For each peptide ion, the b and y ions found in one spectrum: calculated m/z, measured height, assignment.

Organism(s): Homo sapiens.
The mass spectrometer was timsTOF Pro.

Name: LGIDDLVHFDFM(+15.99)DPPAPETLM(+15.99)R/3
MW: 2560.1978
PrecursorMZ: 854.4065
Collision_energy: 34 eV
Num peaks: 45
322.1544 97 y2+
381.6944 156 y6++
399.2238 98 b4+
417.2129 123 y7++
435.2384 163 y3+
465.7393 152 y8++
514.2507 165 b5+
514.2657 999 y9++
536.2861 121 y4+
563.2824 171 b10++
571.7792 208 y10++
627.3348 106 b6+
636.8166 152 b11++
645.2969 117 y11++
665.3287 76 y5+
710.3343 162 b12++
718.8311 104 y12++
726.4033 264 b7+
762.3815 568 y6+
767.8478 477 b13++
816.3741 238 b14++
833.4186 145 y7+
849.8787 41 y14++
863.4622 113 b8+
864.9005 104 b15++
900.4191 130 b16++
918.4082 208 y15++
930.4713 507 y8+
948.9455 149 b17++
967.9424 158 y16++
1010.5306 91 b9+
1013.4668 110 b18++
1024.4845 158 y17++
1027.5240 247 y9+
1081.9979 100 y18++
1120.5326 19 b20++
1125.5575 22 b10+
1139.5114 97 y19++
1142.5510 43 y10+
1196.0535 43 y20++
1224.5641 156 y21++
1272.6259 74 b11+
1289.5864 48 y11+
1419.6613 20 b12+
1534.6882 124 b13+

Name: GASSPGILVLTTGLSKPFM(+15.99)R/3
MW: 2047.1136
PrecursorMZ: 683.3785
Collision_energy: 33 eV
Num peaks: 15
216.0979 856 b3+
526.7815 742 y9++
566.2755 357 y4+
577.3054 685 y10++
633.8474 999 y11++
683.3816 614 y12++
739.9236 985 y13++
741.9299 542 b16++
781.4025 671 y6+
796.4656 385 y14++
824.9764 814 y15++
873.5027 985 y16++
917.0188 657 y17++
960.5348 742 y18++
1153.6034 571 y10+

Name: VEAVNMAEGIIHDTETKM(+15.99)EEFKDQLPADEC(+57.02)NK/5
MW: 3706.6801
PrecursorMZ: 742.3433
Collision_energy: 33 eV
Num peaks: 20
229.1183 817 b2+
300.1554 682 b3+
399.2238 96 b4+
417.1765 999 y7++
421.1864 423 y3+
513.2667 288 b5+
550.2289 355 y4+
644.3073 788 b6+
665.2559 480 y5+
690.3348 230 b13++
715.3444 269 b7+
736.2930 288 y6+
740.8586 442 b14++
833.3458 653 y7+
946.4299 259 y8+
999.4508 672 y16++
1122.5116 202 b20++
1189.5154 279 y10+
1317.6067 509 y11+
1432.6575 423 y24++

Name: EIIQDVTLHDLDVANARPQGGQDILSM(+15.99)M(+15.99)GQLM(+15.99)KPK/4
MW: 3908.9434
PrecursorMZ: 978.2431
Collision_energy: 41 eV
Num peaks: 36
243.1339 724 b2+
244.1656 714 y2+
356.2180 560 b3+
372.2605 224 y3+
409.2336 642 y7++
484.2766 428 b4+
519.2960 560 y4+
556.2690 632 y9++
599.3035 673 b5+
599.7851 764 y10++
632.3800 642 y5+
656.3271 673 y11++
696.8539 530 b12++
698.3719 714 b6+
712.8691 866 y12++
760.4386 601 y6+
770.3826 265 y13++
799.4196 662 b7+
817.4600 805 y7+
912.5037 224 b8+
952.4973 367 b17++
955.4626 652 y17++
964.4954 275 y8+
1003.9890 877 y18++
1049.5626 255 b9+
1111.5309 652 y9+
1186.1036 326 b22++
1198.5629 999 y10+
1210.0981 224 y22++
1243.6172 632 b23++
1300.1592 520 b24++
1311.6470 265 y11+
1317.1459 550 y24++
1356.7012 550 b25++
1400.2172 500 b26++
1473.7349 235 b27++

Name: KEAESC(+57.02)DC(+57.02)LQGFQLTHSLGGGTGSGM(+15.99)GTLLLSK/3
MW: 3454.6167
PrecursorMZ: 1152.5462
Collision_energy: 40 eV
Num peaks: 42
234.1448 999 y2+
258.1448 778 b2+
329.1819 873 b3+
347.2289 904 y3+
458.2245 568 b4+
460.3130 904 y4+
540.2919 126 y11++
545.2566 547 b5+
573.3970 558 y5+
639.7581 484 b11++
705.2872 978 b6+
731.4662 116 y7+
776.4060 105 y17++
820.3141 305 b7+
844.9354 526 y18++
884.3875 368 b15++
895.4593 662 y19++
935.5230 778 y9+
952.0013 936 y20++
952.9169 915 b16++
996.4329 694 b17++
1016.0306 631 y21++
1052.9750 704 b18++
1079.5765 105 y11+
1081.4857 210 b19++
1109.9965 683 b20++
1118.0756 305 y23++
1138.5072 558 b21++
1180.6241 273 y12+
1221.4874 315 b10+
1237.6456 273 y13+
1238.6469 379 y25++
1278.5089 221 b11+
1294.6671 221 y14+
1318.6622 368 y26++
1351.6886 431 y15+
1425.5773 358 b12+
1456.1909 568 y28++
1498.6628 294 b29++
1499.7070 831 y29++
1551.8047 116 y17+
1553.6359 252 b13+

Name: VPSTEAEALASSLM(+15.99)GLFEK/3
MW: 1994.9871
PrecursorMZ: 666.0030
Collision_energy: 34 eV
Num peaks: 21
370.6860 702 y6++
385.2082 340 b4+
423.2238 999 y3+
427.2280 528 y7++
470.7440 550 y8++
514.2507 188 b5+
536.3079 333 y4+
549.7786 622 y10++
585.2878 413 b6+
593.3293 478 y5+
714.3304 572 b7+
740.3647 478 y6+
785.3676 739 b8+
806.4004 485 y15++
853.4488 297 y7+
898.4517 586 b9+
940.4808 753 y8+
969.4888 80 b10+
1027.5128 290 y9+
1098.5499 340 y10+
1256.6368 297 b13+

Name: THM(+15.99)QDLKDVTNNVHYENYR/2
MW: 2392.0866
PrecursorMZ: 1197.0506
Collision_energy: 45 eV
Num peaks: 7
386.1493 726 b3+
452.2252 999 y3+
514.2078 311 b4+
581.2678 506 y4+
742.3188 324 b6+
881.3900 675 y6+
1094.5013 350 y8+

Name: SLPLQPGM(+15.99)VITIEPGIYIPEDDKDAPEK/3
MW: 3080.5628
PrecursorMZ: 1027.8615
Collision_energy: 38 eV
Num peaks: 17
201.1234 863 b2+
411.2602 333 b4+
444.2453 409 y4+
539.3188 530 b5+
572.2618 401 y10++
628.8039 363 y11++
693.3930 250 b7+
843.9147 530 y15++
908.4360 568 y16++
1015.5018 424 y18++
1072.0439 182 y19++
1143.5165 416 y10+
1223.6066 538 y22++
1272.1329 999 y23++
1336.1622 394 y24++
1392.7042 265 y25++
1441.2306 83 y26++